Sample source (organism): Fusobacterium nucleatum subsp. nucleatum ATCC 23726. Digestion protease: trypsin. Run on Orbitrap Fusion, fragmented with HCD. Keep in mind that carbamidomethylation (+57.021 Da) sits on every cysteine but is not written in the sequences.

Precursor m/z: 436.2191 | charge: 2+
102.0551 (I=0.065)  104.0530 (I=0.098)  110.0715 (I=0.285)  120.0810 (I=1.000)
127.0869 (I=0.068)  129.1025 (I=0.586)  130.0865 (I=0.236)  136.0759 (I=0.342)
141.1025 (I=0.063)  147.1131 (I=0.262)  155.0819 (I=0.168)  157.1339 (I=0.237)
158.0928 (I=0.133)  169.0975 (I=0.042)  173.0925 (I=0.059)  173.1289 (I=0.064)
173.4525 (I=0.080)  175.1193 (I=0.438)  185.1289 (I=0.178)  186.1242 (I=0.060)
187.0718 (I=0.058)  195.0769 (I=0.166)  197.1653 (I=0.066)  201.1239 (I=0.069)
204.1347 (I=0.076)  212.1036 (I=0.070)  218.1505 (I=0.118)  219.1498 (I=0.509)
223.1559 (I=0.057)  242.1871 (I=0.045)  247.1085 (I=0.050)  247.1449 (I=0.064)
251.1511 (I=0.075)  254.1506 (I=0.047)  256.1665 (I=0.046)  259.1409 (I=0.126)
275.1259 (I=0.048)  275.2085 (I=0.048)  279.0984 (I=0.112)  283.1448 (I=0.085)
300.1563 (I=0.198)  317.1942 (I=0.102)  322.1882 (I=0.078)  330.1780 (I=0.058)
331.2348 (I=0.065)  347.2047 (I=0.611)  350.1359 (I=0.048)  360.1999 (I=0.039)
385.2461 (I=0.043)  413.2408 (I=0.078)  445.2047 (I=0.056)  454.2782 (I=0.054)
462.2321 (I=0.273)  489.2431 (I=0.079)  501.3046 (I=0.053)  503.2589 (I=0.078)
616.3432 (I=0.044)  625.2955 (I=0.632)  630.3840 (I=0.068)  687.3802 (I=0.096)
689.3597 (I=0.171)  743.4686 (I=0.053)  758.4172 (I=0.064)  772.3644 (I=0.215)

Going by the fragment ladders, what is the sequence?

A neutral mass of 870.424 Da follows from the precursor at m/z 436.2191 with charge 2+.

y ions, from the C-terminus, starting at water plus a proton (19.018):
y1 175.1193: +156.1015 = R
y3 347.2047: +172.0854 = perhaps A + T (order unknown)
y4 462.2321: +115.0274 = D
y5 625.2955: +163.0634 = Y
y6 772.3644: +147.0689 = F
Step from the last y ion to MH+: 99.07 = V

The steps fix VFYD<gap 172.0854>R, where a mass stands for residues that they leave open.

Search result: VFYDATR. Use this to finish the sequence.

AT weighs 172.085, for the gap of 172.0854.
The peptide's calculated mass is 870.424 Da.

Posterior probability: 0.99
Matched peaks: 175.1193 -> y1, 347.2047 -> y3, 462.2321 -> y4, 625.2955 -> y5, 772.3644 -> y6, 247.1449 -> b2, 158.0928 -> y1-NH3, 259.1409 -> y2-NH3, 330.1780 -> y3-NH3, 445.2047 -> y4-NH3, 219.1498 -> a2, 155.0819 -> int AT-H2O, 173.0925 -> int AT, 187.0718 -> int DA, 279.0984 -> int YD, 350.1359 -> int YDA, 120.0810 -> immonium F, 136.0759 -> immonium Y